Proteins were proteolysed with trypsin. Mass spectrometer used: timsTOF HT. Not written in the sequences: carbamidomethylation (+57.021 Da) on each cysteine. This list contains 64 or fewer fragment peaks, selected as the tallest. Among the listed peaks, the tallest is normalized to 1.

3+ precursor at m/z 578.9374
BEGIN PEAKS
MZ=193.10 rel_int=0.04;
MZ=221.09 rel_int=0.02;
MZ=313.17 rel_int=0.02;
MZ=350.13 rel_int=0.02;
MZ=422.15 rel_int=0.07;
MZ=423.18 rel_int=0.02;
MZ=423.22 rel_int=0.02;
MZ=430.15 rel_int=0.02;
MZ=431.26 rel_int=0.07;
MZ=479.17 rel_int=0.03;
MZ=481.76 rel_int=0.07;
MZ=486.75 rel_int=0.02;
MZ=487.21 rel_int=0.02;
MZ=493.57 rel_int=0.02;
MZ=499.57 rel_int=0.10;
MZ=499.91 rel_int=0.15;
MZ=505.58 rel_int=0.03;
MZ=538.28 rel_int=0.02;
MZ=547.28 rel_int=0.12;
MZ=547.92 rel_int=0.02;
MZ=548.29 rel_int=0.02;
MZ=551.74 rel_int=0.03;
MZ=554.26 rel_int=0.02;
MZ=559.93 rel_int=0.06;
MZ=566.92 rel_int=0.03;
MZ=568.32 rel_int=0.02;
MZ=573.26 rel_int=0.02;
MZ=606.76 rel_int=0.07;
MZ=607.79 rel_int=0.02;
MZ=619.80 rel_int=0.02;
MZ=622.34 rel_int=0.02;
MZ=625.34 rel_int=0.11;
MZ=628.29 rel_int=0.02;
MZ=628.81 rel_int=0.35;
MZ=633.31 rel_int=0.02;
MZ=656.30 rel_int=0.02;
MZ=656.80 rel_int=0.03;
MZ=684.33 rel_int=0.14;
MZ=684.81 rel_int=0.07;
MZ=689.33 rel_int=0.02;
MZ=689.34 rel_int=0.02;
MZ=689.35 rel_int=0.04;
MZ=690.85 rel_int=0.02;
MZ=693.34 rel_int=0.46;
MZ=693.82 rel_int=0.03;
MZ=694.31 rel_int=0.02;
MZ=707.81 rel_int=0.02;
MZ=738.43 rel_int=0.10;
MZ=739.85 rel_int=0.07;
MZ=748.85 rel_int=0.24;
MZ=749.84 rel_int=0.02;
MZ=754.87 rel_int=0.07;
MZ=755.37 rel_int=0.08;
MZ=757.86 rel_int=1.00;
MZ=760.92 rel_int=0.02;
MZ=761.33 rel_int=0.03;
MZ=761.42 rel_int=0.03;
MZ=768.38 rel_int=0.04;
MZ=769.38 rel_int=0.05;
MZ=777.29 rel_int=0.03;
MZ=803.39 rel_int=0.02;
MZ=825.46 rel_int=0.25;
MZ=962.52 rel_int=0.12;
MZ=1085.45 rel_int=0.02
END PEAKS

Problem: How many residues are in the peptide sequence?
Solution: 15 amino acid residues.

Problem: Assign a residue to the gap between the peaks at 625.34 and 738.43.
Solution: The distance between the peaks is 113.09, which fits the residue mass of leucine or isoleucine (L/I), 113.08.

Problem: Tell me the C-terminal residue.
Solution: K, lysine.

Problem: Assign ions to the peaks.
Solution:
431.26,y4
568.32,y5 +H
625.34,y6 +G
313.17,y6^2
738.43,y7 +L
825.46,y8 +S
962.52,y9 +H
481.76,y9^2
547.28,y10^2 +M
628.81,y11^2 +Y
693.34,y12^2 +E
757.86,y13^2 +E
505.58,y13^3
559.93,y14^3 +Y
221.09,b2 +GY
350.13,b3 +E
479.17,b4 +E
538.28,y10-18^2
619.80,y11-18^2
684.33,y12-18^2
748.85,y13-18^2
193.10,a2
573.26,p-17^3
422.15,internal-YEE

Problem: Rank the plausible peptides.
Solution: {"GYEEYMHSLGHQVGK": "99%"}